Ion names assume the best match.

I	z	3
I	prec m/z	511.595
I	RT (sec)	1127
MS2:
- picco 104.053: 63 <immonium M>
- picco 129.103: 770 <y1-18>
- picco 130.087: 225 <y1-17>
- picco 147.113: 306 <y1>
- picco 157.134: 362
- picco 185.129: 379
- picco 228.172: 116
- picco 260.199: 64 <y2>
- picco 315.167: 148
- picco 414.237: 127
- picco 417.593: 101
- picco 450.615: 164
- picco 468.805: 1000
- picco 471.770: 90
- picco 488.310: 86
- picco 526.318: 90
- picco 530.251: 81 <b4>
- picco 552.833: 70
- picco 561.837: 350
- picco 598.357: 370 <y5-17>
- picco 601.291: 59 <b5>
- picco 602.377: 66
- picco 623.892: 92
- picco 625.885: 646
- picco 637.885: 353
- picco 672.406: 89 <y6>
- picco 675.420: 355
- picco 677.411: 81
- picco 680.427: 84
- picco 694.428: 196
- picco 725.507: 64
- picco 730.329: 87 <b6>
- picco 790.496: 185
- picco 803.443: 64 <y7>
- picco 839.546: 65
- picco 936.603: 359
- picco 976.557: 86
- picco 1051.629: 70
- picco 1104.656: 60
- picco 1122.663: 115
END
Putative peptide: RMNQAEMGIQNLK
Confidence: very high
Chemical formula: C62H109N21O20S2
Theoretical neutral mass: 1531.7599 Da
Matched intensity: 27%
Bonds covered: 6 of 12
Protein: Cell division protein FtsZ (ftsZ, A0A1M6CE60)
Residues: 143-155
Residues whose order the peaks leave open: R1-Q4, G8-N11
Looks chimeric with: ALVKADPNLRPVLK [z=3] - b2 185.129, y6 725.507, y7 839.546, y8 936.603, y9 1051.629, y10 1122.663

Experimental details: In terms of species, the sample is from Desulfofundulus sp. TPOSR. Conditions of this sample: strain: TPOSR (DSM 110707); genome: GCF_011393055.1; material: cells; treatment: lactate (20 mM) as electron donor; time: mid-exponential phase. Proteolytic enzyme: trypsin. Setup: Orbitrap Exploris 480, HCD.